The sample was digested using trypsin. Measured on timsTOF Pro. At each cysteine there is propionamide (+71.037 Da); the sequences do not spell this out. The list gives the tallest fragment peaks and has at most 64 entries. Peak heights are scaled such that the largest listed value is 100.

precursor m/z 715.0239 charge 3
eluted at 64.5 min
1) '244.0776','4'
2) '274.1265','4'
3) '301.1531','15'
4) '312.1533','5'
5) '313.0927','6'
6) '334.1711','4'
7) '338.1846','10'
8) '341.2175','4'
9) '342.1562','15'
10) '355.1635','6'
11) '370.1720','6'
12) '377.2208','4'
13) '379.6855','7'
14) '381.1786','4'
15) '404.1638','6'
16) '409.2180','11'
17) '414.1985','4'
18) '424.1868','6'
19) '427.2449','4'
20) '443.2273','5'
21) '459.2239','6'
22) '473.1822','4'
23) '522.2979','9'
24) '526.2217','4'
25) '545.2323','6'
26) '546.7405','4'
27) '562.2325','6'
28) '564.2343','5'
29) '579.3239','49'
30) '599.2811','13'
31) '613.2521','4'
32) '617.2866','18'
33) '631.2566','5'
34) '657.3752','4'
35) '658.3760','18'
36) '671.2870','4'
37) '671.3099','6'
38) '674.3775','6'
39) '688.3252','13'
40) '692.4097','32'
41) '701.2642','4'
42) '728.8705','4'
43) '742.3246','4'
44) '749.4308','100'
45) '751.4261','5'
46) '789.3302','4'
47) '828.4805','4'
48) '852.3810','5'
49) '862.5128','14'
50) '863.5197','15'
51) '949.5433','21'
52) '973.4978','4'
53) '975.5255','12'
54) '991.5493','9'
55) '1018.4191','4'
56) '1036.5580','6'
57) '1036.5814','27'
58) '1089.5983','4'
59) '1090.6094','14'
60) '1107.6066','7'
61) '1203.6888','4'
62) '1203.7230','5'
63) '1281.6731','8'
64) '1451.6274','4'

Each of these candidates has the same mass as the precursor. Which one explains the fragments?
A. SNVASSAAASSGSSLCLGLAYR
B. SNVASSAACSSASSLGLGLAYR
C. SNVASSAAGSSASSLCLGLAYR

Select B (SNVASSAACSSASSLGLGLAYR). Matched b and y ions stand at 10 for A, 16 for B and 10 for C.

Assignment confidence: 99%
Assigned peaks: y2 at 338.1846; y3 at 409.2180; y4 at 522.2979; y5 at 579.3239; y6 at 692.4097; y7 at 749.4308; y8 at 862.5128; y9 at 949.5433; y10 at 1036.5814; y11 at 1107.6066; y13 at 1281.6731; b3 at 301.1531; b5 at 459.2239; b7 at 617.2866; b8 at 688.3252; b16 at 1451.6274; y11-H2O at 1089.5983; b4-NH3 at 355.1635; b7-H2O at 599.2811; b8-NH3 at 671.3099; b11-H2O at 1018.4191; internal LGLG at 341.2175; y8 iso1 at 863.5197